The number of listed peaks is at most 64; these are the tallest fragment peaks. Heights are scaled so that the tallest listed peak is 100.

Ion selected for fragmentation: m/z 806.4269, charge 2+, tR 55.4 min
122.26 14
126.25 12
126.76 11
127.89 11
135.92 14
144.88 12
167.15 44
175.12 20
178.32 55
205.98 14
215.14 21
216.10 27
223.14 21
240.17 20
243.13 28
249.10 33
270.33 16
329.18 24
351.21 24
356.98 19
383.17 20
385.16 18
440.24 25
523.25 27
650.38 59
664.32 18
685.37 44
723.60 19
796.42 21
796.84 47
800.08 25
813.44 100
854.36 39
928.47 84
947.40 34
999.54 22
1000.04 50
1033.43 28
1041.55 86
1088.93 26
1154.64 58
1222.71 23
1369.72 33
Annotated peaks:
- 175.12: y(1) +R
- 440.24: y(3) +HQ
- 650.38: y(5) +PI
- 813.44: y(6) +Y
- 928.47: y(7) +D
- 1041.55: y(8) +L
- 1154.64: y(9) +L
- 1369.72: y(11) +SQ
- 685.37: y(11)(2+)
- 243.13: b(2) +LE
- 796.42: y(6)-NH3
- 215.14: a(2)
- 216.10: int SQ
- 329.18: int SQL
ID: LESQLLDYPIHQR 0.99
Elemental formula: C72H114N20O22; Theoretical neutral mass: 1610.8417 Da; Precursor error: -1.5 ppm; Bond coverage: 8 of 12; Stretches of unproven order: L1-E2, S3-Q4, P9-I10, H11-Q12

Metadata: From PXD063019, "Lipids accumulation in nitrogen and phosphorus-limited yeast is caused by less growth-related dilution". Species listed for the study: Yarrowia lipolytica and Rhodotorula toruloides. Sample details: strain: IFO0880; material: cells; method: label-free data-dependent acquisition, Orbitrap Fusion Lumos. The proteins had been digested by trypsin. Fragmentation was done with HCD.